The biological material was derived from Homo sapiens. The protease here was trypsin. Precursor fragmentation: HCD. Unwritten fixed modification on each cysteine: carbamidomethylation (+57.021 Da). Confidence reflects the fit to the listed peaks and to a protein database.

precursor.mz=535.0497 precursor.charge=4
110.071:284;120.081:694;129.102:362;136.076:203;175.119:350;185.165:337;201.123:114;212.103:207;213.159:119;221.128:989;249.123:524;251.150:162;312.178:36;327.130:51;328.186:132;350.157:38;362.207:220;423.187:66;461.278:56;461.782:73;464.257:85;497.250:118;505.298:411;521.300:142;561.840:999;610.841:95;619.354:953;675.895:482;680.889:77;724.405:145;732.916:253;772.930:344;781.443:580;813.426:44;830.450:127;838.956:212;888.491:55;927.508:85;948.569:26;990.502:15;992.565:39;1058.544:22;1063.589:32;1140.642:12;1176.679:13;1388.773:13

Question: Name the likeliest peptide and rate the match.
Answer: TFLVDPNLDLSIRELVHR
Confidence: confident, 99%
Next best: none found

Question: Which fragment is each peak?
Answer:
| m/z | ion |
|---|---|
| 561.840 | y9^2+ |
| 221.128 | a2 |
| 619.354 | y10^2+ |
| 120.081 | immonium F |
| 781.443 | y13^2+ |
| 249.123 | b2 |
| 675.895 | y11^2+ |
| 505.298 | y8^2+ |
| 175.119 | y1 |
| 772.930 | y13-NH3^2+ |
| 185.165 | int. LV-CO |
| 110.071 | immonium H |
| 732.916 | y12^2+ |
| 362.207 | b3 |
| 838.956 | y14^2+ |
| 212.103 | int. PN |
| 724.405 | y12-NH3^2+ |
| 521.300 | y13^3+ |
| 328.186 | int. LVD |
| 830.450 | y14-NH3^2+ |
| 213.159 | int. LV |
| 201.123 | int. LS |
| 610.841 | y10-NH3^2+ |
| 461.782 | y7^2+ |
| 461.278 | b4 |
| 888.491 | y15^2+ |
| 327.130 | int. DPN |
| 992.565 | y8-NH3 |
| 312.178 | y2 |

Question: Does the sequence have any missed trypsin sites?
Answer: Number missed: 1, directly after R13.

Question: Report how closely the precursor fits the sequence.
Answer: The m/z calculates to 535.0496, so the error is +0.3 ppm.

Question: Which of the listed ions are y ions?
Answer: y1, y2, y7, y8, y9, y10, y11, y12, y13, y14 and y15.

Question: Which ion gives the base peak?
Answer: The peak at m/z 561.840 comes from y9^2+, that is, the last 9 residues (LSIRELVHR), charge 2+.